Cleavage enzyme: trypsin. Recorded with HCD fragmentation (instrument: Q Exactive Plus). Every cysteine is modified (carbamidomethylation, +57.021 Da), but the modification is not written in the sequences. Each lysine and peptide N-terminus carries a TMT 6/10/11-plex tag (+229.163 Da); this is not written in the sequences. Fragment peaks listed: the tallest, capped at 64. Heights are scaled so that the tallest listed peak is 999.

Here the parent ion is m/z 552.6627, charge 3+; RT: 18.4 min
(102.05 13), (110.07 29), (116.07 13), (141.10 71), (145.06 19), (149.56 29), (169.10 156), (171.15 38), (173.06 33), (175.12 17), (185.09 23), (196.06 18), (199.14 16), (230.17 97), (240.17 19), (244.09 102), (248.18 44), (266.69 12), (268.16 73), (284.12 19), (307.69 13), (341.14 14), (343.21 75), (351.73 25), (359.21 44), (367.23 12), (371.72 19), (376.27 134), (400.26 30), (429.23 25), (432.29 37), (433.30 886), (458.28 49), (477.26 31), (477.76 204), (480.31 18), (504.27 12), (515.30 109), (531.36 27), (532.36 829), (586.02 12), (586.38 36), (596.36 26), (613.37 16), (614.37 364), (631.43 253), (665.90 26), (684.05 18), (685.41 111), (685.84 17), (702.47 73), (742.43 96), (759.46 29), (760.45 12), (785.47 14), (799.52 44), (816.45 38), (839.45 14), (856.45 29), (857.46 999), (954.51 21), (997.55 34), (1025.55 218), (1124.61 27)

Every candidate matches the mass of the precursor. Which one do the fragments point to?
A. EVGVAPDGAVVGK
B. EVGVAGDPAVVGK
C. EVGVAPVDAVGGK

B (EVGVAGDPAVVGK).

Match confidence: 99%
Peak assignments: immonium E (102.05), internal-PA-28 (141.10), internal-GD-28 (145.06), internal-PA (169.10), internal-VV-28 (171.15), internal-GD (173.06), internal-VV (199.14), tag ion (230.17), internal-AGD (244.09), y(3)(2+) (266.69), internal-PAV (268.16), internal-DPA (284.12), internal-AGDP (341.14), b(1) (359.21), internal-PAVV (367.23), y(1) (376.27), y(6)(2+) (400.26), y(2) (433.30), b(2) (458.28), b(3) (515.30), y(3) (532.36), a(4) (586.38), b(4)-18 (596.36), b(4) (614.37), y(4) (631.43), b(5) (685.41), y(5) (702.47), b(6) (742.43), y(6) (799.52), b(7)-18 (839.45), b(7) (857.46), b(8) (954.51), a(9) (997.55), b(9) (1025.55), b(10) (1124.61)